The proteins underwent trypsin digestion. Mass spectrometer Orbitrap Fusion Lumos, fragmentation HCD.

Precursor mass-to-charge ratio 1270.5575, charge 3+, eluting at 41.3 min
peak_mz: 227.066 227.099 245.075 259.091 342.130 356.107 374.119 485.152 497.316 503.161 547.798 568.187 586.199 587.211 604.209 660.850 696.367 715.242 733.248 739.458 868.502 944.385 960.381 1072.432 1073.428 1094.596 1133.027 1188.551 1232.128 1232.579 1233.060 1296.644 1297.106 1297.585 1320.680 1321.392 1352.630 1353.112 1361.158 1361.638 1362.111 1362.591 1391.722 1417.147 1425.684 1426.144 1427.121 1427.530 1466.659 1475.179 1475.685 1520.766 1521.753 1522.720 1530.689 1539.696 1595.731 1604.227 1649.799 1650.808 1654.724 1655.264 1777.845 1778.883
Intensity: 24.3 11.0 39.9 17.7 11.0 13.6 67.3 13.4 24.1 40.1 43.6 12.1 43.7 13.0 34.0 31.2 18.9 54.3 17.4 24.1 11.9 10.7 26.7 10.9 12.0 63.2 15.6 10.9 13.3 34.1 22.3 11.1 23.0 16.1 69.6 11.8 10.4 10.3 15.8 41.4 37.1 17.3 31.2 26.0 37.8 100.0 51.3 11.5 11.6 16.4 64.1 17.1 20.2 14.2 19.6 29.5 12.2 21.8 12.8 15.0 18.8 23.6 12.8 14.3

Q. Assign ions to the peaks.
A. 497.316 = y4; 739.458 = y5; 868.502 = y6; 1094.596 = y8; 547.798 = y8++; 1320.680 = y10; 660.850 = y10++; 1391.722 = y11; 696.367 = y11++; 1520.766 = y12; 1649.799 = y13; 1777.845 = y14; 1475.179 = y24++; 245.075 = b2; 374.119 = b3; 503.161 = b4; 604.209 = b5; 733.248 = b6; 960.381 = b8; 1352.630 = y22-NH3++; 1417.147 = y23-NH3++; 1466.659 = y24-NH3++; 1530.689 = y25-NH3++; 227.066 = b2-H2O; 356.107 = b3-H2O; 485.152 = b4-H2O; 586.199 = b5-H2O; 715.242 = b6-H2O; 259.091 = EE internal; 1650.808 = y13 isotope

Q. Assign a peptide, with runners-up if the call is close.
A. [+42.0106]-SDEETEQVEEEAQEEEVQEEAPEPEEK[+114.0429]PRPK
How sure: 0.99
Not ruled out: none in contention